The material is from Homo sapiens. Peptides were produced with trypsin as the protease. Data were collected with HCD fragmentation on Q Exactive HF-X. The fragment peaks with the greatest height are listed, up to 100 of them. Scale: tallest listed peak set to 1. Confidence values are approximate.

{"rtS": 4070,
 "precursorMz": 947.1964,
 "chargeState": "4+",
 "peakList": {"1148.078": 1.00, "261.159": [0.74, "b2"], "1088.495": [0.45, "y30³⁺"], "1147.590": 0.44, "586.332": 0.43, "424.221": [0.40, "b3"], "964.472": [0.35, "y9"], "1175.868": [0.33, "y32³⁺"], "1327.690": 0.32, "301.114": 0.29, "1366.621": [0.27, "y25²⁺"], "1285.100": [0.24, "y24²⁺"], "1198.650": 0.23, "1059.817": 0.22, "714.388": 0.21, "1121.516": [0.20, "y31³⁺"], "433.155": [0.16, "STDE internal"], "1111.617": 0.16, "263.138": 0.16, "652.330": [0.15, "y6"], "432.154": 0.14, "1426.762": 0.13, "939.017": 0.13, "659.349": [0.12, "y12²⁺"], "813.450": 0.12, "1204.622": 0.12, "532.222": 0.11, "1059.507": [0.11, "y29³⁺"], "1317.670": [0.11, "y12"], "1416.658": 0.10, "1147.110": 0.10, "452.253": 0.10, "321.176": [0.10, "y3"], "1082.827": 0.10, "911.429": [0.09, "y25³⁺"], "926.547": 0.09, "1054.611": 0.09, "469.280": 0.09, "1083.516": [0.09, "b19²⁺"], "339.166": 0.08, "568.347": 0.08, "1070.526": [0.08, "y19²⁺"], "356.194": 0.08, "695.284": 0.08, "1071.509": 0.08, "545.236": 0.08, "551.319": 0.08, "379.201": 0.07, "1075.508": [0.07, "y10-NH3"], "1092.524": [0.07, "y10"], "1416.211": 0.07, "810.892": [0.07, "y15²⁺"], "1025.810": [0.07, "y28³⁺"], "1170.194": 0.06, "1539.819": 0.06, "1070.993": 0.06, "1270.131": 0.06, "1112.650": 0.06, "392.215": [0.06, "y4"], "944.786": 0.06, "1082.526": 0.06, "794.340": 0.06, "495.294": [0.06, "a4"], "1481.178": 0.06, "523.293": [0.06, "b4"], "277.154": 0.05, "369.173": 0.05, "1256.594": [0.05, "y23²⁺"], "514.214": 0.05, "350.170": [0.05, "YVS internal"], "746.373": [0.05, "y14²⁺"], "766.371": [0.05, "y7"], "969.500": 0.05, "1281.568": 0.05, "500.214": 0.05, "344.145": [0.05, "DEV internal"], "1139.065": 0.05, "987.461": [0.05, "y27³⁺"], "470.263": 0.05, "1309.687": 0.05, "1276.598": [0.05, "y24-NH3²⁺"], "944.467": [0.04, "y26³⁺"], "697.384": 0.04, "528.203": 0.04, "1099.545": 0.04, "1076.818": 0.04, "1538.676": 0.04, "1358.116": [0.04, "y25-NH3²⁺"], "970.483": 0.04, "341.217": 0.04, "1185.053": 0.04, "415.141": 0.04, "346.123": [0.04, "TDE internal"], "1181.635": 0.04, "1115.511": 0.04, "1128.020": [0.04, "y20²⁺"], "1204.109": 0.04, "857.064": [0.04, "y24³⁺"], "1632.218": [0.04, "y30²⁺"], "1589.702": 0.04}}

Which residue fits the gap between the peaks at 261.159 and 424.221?
The observed gap, 163.062, agrees with the residue mass of tyrosine (Y), 163.063.

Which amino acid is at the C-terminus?
K, lysine.

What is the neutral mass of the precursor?
It is 3784.756 Da, since (m/z − 1.00728) × 4 gives that value.

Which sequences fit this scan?
* FIYVSTDEVYGGSLDKEFDESSPKQPTNPYASSK | 99%

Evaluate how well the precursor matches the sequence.
The expected m/z is 947.1981, making the error -1.8 ppm.